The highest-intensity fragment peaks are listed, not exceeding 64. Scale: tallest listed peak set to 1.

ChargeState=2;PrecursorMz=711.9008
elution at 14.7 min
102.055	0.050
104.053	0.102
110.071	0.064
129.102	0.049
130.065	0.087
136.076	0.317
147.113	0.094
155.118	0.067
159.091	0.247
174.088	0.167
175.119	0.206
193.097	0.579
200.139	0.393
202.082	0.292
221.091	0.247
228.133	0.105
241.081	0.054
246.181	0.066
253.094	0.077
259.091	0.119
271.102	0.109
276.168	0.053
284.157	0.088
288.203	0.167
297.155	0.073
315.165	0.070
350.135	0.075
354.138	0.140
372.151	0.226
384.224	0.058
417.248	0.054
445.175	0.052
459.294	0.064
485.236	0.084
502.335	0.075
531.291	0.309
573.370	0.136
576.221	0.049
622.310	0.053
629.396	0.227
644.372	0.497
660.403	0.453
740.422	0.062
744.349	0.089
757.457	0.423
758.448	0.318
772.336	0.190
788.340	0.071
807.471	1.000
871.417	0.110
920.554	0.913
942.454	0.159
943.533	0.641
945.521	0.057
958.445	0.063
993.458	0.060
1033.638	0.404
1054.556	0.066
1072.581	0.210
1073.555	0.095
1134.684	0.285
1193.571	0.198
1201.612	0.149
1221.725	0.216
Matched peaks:
175.119 y1 +R
276.168 y2 +T
502.335 y4 +LI
573.370 y5 +A
660.403 y6 +S
807.471 y7 +F
920.554 y8 +L
1033.638 y9 +L
1134.684 y10 +T
1221.725 y11 +S
202.082 b2 +NS
271.102 b3-H2O
372.151 b4-H2O
485.236 b5-H2O
174.088 a2
Proposed sequence: NSSTLLFSALITR
Reliability: 99%
Calculated monoisotopic mass: 1421.7878 Da; Precursor mass error: -0.5 ppm; Share of listed intensity explained: 38%; Bond coverage: 10 of 12; Precursor neutral mass: 1421.787 Da; Order not fixed by the main ion series: N1-S2

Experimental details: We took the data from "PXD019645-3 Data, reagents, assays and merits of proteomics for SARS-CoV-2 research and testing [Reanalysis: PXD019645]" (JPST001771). Sample details: material: cells. Cleaved with trypsin. The experiment used Orbitrap Fusion Lumos as its mass spectrometer.